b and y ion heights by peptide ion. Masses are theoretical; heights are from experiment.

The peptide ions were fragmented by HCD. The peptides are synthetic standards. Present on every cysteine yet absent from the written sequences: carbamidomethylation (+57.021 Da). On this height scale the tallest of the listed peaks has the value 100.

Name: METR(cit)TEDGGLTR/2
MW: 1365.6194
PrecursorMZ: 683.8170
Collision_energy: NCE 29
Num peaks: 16
175.119 5 y1
261.090 40 b2
276.167 6 y2
362.138 15 b3
389.251 2 y3
424.709 4 y8++
446.272 4 y4
503.294 25 y5
519.223 2 b4
553.775 10 y10++
618.321 24 y6
747.363 33 y7
848.411 100 y8
1005.496 7 y9
1106.544 14 y10
1235.586 2 y11

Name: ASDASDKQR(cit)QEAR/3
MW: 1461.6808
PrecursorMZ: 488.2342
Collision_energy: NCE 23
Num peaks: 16
159.076 31 b2
246.156 5 y2
274.103 17 b3
330.675 1 y5++
345.140 7 b4
375.199 3 y3
458.752 5 y7++
503.257 9 y4
516.265 10 y8++
559.781 44 y9++
595.300 38 y10++
644.792 13 b12++
652.813 100 y11++
660.342 1 y5
696.329 36 y12++
788.401 1 y6

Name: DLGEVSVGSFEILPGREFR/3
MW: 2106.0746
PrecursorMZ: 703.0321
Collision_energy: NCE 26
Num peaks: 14
229.118 21 b2
286.140 19 b3
322.187 2 y2
415.182 23 b4
514.251 9 b5
601.283 3 b6
632.346 1 y10++
675.862 5 y11++
704.373 47 y12++
753.907 21 y13++
797.423 100 y14++
846.957 65 y15++
911.478 9 y16++
939.989 73 y17++

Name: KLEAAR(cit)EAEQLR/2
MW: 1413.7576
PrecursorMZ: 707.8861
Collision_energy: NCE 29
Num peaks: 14
175.119 30 y1
242.186 16 b2
371.229 12 b3
416.262 9 y3
442.266 12 b4
513.303 16 b5
545.304 9 y4
616.341 33 y5
745.384 100 y6
902.469 27 y7
973.506 30 y8
1044.543 36 y9
1173.586 45 y10
1286.670 11 y11

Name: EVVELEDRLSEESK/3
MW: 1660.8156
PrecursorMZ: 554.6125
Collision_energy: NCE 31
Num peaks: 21
147.113 8 y1
229.118 34 b2
234.145 30 y2
328.187 1 b3
363.187 5 y3
424.727 5 y7++
482.241 15 y8++
492.230 2 y4
546.762 32 y9++
579.262 4 y5
603.304 85 y10++
650.325 2 b11++
667.825 100 y11++
692.346 2 y6
699.356 5 b6
717.360 80 y12++
766.894 2 y13++
848.447 3 y7
963.474 2 y8
1092.517 2 y9
1205.601 2 y10

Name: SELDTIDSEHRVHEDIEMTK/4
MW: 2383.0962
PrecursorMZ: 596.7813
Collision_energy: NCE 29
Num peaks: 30
147.113 6 y1
217.082 59 b2
248.160 5 y2
330.166 10 b3
379.201 4 y3
445.193 3 b4
465.566 2 y11+++
501.732 1 y8++
537.591 4 y13+++
575.934 7 y14+++
613.628 9 y15+++
621.328 5 y5
629.316 3 y10++
647.311 29 y16+++
685.653 66 y17+++
697.846 11 y11++
723.348 100 y18+++
736.355 1 y6
760.360 9 b13++
762.367 1 y12++
766.362 5 y19+++
774.352 1 b7
805.883 15 y13++
863.397 38 y14++
865.397 3 y7
919.939 13 y15++
970.463 12 y16++
1002.456 3 y8
1003.458 2 b17++
1027.976 10 y17++

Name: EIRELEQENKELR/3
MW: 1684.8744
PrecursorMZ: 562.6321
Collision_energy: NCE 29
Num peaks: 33
175.119 21 y1
243.134 3 b2
273.174 8 y4++
288.203 82 y2
321.184 1 b5++
330.195 46 y5++
385.706 20 b6++
394.717 11 y6++
399.235 10 b3
417.246 41 y3
449.735 38 b7++
458.746 37 y7++
514.256 11 b8++
523.267 10 y8++
528.278 14 b4
545.341 30 y4
571.278 3 b9++
579.809 17 y9++
635.325 13 b10++
641.362 30 b5
644.331 7 y10++
659.383 59 y5
699.847 69 b11++
722.381 15 y11++
756.389 11 b12++
770.404 100 b6
778.923 1 y12++
788.426 44 y6
898.463 32 b7
916.485 14 y7
1027.505 37 b8
1045.527 3 y8
1141.548 10 b9